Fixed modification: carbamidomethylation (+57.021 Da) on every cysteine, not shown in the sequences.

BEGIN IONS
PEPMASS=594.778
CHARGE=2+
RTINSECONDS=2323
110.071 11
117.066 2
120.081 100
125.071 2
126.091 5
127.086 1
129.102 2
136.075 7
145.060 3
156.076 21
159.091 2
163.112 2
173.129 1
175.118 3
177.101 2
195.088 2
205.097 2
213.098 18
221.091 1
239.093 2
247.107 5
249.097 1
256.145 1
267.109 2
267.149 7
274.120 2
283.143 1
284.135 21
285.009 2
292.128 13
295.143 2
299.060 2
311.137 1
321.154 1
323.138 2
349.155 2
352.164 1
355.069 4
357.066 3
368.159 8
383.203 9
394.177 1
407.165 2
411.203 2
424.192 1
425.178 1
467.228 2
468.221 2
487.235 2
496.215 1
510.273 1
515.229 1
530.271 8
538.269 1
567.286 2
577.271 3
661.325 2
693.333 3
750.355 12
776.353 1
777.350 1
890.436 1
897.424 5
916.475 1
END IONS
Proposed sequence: SGFFGYFVAGH (prob. 0.99)
Mods: none; Chemical formula: C59H73N13O14; Calculated monoisotopic mass: 1187.5400 Da; Cleavages seen: 9 of 10; Protein's organism: Streptomyces coelicolor; Specificity: one end was not made by the enzyme
Annotation:
mz,ion
120.081,F immonium
156.076,y(1)
284.135,y(3)
213.098,y(2)
292.128,b(3)
750.355,y(7)
110.071,H immonium
383.203,y(4)
368.159,int. FGY
530.271,y(5)
267.149,int. FF-28
136.075,Y immonium
897.424,y(8)
145.060,b(2)
693.333,y(6)
205.097,int. GF
195.088,y(2)-18
274.120,b(3)-18
295.143,int. FF
468.221,a(5)
177.101,int. GF-28
467.228,int. GYFV
117.066,a(2)
311.137,int. YF
496.215,b(5)
352.164,int. GFF
515.229,int. FFGY
221.091,int. GY
283.143,int. YF-28

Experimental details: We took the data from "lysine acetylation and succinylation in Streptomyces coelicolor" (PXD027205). Sample source (organism): Streptomyces coelicolor. Peptides were generated by digestion with trypsin. Mass spectrometer Q Exactive HF-X, fragmentation HCD.